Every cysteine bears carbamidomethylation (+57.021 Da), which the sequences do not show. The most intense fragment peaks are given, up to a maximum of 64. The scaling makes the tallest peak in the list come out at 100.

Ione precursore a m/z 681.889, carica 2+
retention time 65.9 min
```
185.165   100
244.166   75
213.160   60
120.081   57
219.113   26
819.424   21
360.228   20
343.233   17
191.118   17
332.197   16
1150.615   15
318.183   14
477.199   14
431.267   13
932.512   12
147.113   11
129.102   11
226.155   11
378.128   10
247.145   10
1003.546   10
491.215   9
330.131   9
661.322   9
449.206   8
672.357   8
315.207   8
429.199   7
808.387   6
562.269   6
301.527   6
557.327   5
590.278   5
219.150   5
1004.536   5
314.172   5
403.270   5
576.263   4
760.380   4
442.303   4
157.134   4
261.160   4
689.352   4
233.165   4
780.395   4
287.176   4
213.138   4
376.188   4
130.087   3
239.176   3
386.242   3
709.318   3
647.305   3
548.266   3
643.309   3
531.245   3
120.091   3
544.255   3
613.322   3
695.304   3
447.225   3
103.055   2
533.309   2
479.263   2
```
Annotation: 147.113 y1 +K, 244.166 y2 +P, 343.233 y3 +V, 442.303 y4 +V, 557.327 y5 +D, 672.357 y6 +D, 819.424 y7 +F, 932.512 y8 +L, 1003.546 y9 +A, 1150.615 y10 +F, 213.160 b2 +IV, 360.228 b3 +F, 431.267 b4 +A, 129.102 y1-H2O, 130.087 y1-NH3, 226.155 y2-H2O, 185.165 a2, 403.270 a4, 191.118 FA-CO internal, 219.113 FA internal, 219.150 VF-CO internal, 233.165 LF-CO internal, 247.145 VF internal, 261.160 LF internal, 314.172 DVV internal, 318.183 VFA internal, 330.131 DDV internal, 332.197 FAL internal, 376.188 LFD internal, 378.128 FDD internal, 429.199 DDVV internal, 447.225 ALFD internal, 477.199 FDDV internal, 479.263 FALF internal, 491.215 LFDD internal, 120.081 Imm-F
Assignment: IVFALFDDVVPK
Confidence: 0.99
Intensity explained: 84% | Bond coverage: 10 of 11 | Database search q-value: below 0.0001 | Order taken from the database: I1-V2

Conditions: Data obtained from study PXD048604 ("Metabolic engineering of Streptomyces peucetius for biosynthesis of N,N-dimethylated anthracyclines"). In terms of species, the sample is from Streptomyces peucetius subsp. caesius. Digestion protease: trypsin. The measurements used Q Exactive HF as the mass spectrometer and HCD for fragmentation.